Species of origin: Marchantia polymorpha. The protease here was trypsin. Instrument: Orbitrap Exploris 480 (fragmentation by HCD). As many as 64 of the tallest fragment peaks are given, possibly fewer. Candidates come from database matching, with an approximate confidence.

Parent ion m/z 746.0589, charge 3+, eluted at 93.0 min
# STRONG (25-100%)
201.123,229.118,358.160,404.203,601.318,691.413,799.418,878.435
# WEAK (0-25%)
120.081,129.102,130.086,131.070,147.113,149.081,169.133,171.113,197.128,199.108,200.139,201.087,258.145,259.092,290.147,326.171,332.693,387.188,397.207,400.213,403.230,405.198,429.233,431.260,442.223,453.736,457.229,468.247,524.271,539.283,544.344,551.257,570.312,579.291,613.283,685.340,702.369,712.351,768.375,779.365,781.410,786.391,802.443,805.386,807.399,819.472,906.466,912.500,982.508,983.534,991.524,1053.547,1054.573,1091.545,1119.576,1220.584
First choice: VEEVIDTPVAEAAIPTPVEEK [confident]
Chemical formula: C99H162N22O36
Theoretical neutral mass: 2235.1522 Da
Mass error: +1.2 ppm
Bond coverage: 16 of 20
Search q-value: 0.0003
From protein: Elongation factor Ts, mitochondrial (EFTS, A0A176WAV9)
Taxon: Marchantia polymorpha
Precursor neutral mass: 2235.155 Da
Order taken from the database: V1-E2, P8-V9, P17-V18
Marked peaks: 129.102 y1-H2O, 130.086 y1-NH3, 147.113 y1, 169.133 int(PV-CO), 171.113 int(VA), 197.128 int(PV), 199.108 int(TP), 201.087 int(AE), 201.123 a2, 229.118 b2, 258.145 y2-H2O, 259.092 int(EE), 326.171 int(PVE), 358.160 b3, 387.188 y3-H2O, 397.207 int(PVAE), 400.213 y7^2, 405.198 y3, 429.233 a4, 457.229 b4, 468.247 int(PVAEA), 524.271 int(PTPVE), 539.283 int(PVAEAA), 570.312 b5, 601.318 y5, 685.340 b6, 702.369 y6, 768.375 b7-H2O, 781.410 y7-H2O, 786.391 b7, 799.418 y7, 912.500 y8, 982.508 b9, 983.534 y9, 1053.547 b10, 1054.573 y10